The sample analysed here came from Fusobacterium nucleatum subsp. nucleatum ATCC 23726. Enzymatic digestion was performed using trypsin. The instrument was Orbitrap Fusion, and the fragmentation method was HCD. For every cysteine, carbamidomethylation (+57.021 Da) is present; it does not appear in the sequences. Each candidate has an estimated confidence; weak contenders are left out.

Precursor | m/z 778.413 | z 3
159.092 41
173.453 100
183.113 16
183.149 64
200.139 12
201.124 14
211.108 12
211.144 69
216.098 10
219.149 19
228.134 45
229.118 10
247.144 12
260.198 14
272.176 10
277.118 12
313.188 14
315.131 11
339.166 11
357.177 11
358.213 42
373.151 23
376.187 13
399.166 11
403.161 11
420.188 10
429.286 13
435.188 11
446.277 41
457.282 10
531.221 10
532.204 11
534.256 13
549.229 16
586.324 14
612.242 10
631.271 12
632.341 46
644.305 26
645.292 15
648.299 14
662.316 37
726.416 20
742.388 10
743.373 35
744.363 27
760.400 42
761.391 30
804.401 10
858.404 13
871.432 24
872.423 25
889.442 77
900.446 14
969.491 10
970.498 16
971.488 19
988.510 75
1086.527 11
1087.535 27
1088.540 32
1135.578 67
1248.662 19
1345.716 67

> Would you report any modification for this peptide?
None.

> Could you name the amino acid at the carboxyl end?
K, lysine.

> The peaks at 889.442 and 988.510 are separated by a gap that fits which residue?
The residue mass of valine (V) is 99.068, which matches the gap of 99.068.

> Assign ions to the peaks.
* 260.20 = y2 +IK
* 446.28 = y3 +W
* 632.34 = y5 +GE
* 760.40 = y6 +Q
* 1135.58 = y9 +FVE
* 1248.66 = y10 +L
* 228.13 = b2 +IN
* 662.32 = b6
* 889.44 = b8 +VQ
* 988.51 = b9 +V
* 1345.72 = b12 +PLF
* 742.39 = y6-H2O
* 211.11 = b2-NH3
* 644.31 = b6-H2O
* 645.29 = b6-NH3
* 743.37 = b7-H2O
* 744.36 = b7-NH3
* 871.43 = b8-H2O
* 872.42 = b8-NH3
* 970.50 = b9-H2O
* 971.49 = b9-NH3
* 200.14 = a2
* 183.15 = int(PL-CO)
* 201.12 = int(EV-CO)
* 211.14 = int(PL)
* 216.10 = int(NT)
* 219.15 = int(FV-CO)
* 229.12 = int(EV)
* 247.14 = int(FV)
* 277.12 = int(FE)
* 315.13 = int(EQG)
* 339.17 = int(EVQ-H2O)
* 357.18 = int(EVQ)
* 358.21 = int(PLF)
* 373.15 = int(GEW)
* 376.19 = int(FEV)
* 420.19 = int(NTGF)
* 435.19 = int(TGFE)
* 457.28 = int(VPLF)
* 586.32 = int(PLFVE)
* 159.09 = W immonium

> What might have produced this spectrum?
INTGFEVQVPLFVEQGEWIK
P(correct): 0.99

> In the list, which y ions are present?
y2, y3, y5, y6, y9 and y10.